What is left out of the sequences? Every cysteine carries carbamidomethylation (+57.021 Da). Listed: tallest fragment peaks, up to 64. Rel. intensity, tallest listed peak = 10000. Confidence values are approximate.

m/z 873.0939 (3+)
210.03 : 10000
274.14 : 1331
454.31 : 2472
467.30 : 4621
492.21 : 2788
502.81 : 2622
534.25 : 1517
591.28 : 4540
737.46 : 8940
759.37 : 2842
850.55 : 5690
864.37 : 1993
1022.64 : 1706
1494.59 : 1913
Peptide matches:
1. RVVVPSVITATGDQSNESNESNEGK - strong
Calculated monoisotopic mass: 2616.2627 Da | Error: -1.1 ppm | Matched intensity: 59% | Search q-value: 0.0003 | Neutral mass: 2616.260 Da | Order not shown by the fragments: R1-V4, P5-V7, T9-A10, G12-E17, S18-E20, S21-K25
Explained peaks: 454.31 b4+, 467.30 b9-H2O++, 502.81 b10-H2O++, 534.25 y5+, 737.46 b7+, 850.55 b8+, 864.37 y8+, 1022.64 b10+, 1494.59 y14+

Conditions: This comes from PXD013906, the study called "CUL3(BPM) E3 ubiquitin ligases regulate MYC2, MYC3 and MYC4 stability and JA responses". The biological material was derived from Arabidopsis thaliana. The sample: material: seedlings; genotype: 35S:GFP-BPM6 overexpression; extract: co-immunoprecipitation. Digestion: trypsin. The peptides were measured on Q Exactive.